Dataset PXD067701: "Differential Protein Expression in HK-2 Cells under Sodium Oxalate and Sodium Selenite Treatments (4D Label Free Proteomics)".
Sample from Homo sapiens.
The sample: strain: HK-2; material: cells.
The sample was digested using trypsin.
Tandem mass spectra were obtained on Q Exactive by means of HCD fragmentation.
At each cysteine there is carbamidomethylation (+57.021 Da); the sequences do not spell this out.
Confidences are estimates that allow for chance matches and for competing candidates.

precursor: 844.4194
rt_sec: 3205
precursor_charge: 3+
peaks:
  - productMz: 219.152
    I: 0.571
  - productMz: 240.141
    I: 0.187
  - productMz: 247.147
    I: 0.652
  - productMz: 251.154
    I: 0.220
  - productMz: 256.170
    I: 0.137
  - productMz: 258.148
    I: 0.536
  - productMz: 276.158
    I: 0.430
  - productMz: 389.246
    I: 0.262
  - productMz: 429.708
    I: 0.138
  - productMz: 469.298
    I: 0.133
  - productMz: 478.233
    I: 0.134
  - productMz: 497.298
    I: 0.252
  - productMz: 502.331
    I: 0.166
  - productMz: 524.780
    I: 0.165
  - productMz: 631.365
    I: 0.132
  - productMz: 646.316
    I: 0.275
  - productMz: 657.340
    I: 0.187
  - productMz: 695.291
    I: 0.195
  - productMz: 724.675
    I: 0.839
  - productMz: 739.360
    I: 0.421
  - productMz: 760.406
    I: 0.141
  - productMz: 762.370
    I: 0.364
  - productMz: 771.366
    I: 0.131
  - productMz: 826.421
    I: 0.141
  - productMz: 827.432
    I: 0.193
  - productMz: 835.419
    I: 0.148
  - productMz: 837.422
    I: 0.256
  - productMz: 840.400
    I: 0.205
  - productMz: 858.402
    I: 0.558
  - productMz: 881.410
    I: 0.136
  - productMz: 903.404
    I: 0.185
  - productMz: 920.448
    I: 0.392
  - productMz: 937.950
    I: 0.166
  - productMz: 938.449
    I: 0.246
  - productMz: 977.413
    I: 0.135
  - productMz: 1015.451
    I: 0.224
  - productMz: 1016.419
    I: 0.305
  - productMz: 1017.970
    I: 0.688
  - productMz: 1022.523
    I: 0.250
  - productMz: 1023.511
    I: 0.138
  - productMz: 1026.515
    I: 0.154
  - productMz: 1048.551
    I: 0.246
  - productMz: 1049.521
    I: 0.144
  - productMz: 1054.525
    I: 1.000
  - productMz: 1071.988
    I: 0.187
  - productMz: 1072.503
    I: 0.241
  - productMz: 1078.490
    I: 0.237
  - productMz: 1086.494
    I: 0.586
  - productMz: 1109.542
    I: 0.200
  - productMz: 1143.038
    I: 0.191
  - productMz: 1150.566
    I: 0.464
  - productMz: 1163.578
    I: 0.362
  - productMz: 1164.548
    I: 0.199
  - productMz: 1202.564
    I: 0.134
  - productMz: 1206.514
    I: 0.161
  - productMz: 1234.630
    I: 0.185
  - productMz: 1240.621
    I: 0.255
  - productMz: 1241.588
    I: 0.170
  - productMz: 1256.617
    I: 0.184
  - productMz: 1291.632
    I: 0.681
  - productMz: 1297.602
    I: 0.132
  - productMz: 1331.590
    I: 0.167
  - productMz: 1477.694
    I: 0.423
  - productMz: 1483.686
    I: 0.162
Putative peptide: FVIHCNSPVWGADKCEELLEK [99%]
Modifications: only the fixed ones
Monoisotopic mass: 2530.1985 Da
Mass error: +15.0 ppm
Cleavages seen: 18 of 20
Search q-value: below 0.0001
Protein: Core histone macro-H2A.1 (MACROH2A1, O75367)
Residues: 269-289
Neutral mass: 2530.236 Da
Residues the ladder does not order: F1-V2, E20-K21
Marked peaks:
| m/z | ion |
|---|---|
| 276.158 | y2 |
| 389.246 | y3 |
| 502.331 | y4 |
| 631.365 | y5 |
| 760.406 | y6 |
| 920.448 | y7 |
| 1048.551 | y8 |
| 524.780 | y8++ |
| 1163.578 | y9 |
| 1234.630 | y10 |
| 1291.632 | y11 |
| 646.316 | y11++ |
| 1477.694 | y12 |
| 739.360 | y12++ |
| 837.422 | y14++ |
| 937.950 | y16++ |
| 1017.970 | y17++ |
| 1086.494 | y18++ |
| 724.675 | y18+++ |
| 1143.038 | y19++ |
| 762.370 | y19+++ |
| 247.147 | b2 |
| 497.298 | b4 |
| 771.366 | b6 |
| 858.402 | b7 |
| 429.708 | b7++ |
| 478.233 | b8++ |
| 1054.525 | b9 |
| 1240.621 | b10 |
| 1297.602 | b11 |
| 1483.686 | b13 |
| 1015.451 | b17++ |
| 1071.988 | b18++ |
| 258.148 | y2-H2O |
| 903.404 | y7-NH3 |
| 240.141 | b4-H2O++ |
| 840.400 | b7-H2O |
| 219.152 | a2 |
| 469.298 | a4 |
| 251.154 | internal IH |
| 938.449 | y16++ isotope |